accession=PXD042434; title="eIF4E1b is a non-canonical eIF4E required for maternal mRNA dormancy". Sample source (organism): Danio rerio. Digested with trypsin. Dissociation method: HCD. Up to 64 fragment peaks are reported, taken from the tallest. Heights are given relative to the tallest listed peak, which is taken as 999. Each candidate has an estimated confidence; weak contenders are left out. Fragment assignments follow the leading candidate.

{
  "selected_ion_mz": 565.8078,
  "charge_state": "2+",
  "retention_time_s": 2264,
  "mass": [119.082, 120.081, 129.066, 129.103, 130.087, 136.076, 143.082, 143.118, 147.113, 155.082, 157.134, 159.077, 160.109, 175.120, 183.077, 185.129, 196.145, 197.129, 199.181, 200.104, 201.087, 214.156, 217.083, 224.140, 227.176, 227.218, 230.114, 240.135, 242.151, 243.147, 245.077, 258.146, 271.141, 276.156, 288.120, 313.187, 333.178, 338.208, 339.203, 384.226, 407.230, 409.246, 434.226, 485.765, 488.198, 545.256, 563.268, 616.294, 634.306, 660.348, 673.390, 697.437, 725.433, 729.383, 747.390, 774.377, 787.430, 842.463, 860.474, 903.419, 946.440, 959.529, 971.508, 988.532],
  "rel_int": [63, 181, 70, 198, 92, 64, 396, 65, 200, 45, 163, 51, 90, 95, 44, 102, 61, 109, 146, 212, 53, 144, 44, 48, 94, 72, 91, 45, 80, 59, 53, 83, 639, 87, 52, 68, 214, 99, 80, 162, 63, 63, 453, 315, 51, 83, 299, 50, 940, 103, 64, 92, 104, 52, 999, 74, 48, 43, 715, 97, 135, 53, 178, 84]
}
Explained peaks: {"147.113": "y1 +K", "276.156": "y2 +E", "333.178": "y3 +G", "434.226": "y4 +T", "563.268": "y5 +E", "634.306": "y6 +A", "747.390": "y7 +L", "860.474": "y8 +L", "988.532": "y9 +Q", "143.082": "b2 +AA", "271.141": "b3 +Q", "384.226": "b4 +L", "129.103": "y1-H2O", "130.087": "y1-NH3", "258.146": "y2-H2O", "545.256": "y5-H2O", "616.294": "y6-H2O", "729.383": "y7-H2O", "842.463": "y8-H2O", "971.508": "y9-NH3", "485.765": "y9-H2O++", "243.147": "a3", "157.134": "int. LA-CO", "159.077": "int. TG", "183.077": "int. AE-H2O", "185.129": "int. LA", "199.181": "int. LL-CO", "200.104": "int. AQ", "201.087": "int. AE", "214.156": "int. QL-CO", "227.176": "int. LL", "242.151": "int. QL", "288.120": "int. ETG", "313.187": "int. AQL"}
Rank 1: AAQLLAETGEK
Reliability: 99%
Elemental formula: C48H83N13O18
Precursor error: +2.8 ppm
Source protein: Pre-B-cell leukemia homeobox interacting protein 1b isoform X1 (pbxip1b, A0AC58HGF3)
Protein positions: 337-347
Taxon: Danio rerio
Measured neutral mass: 1129.601 Da
Order not shown by the fragments: none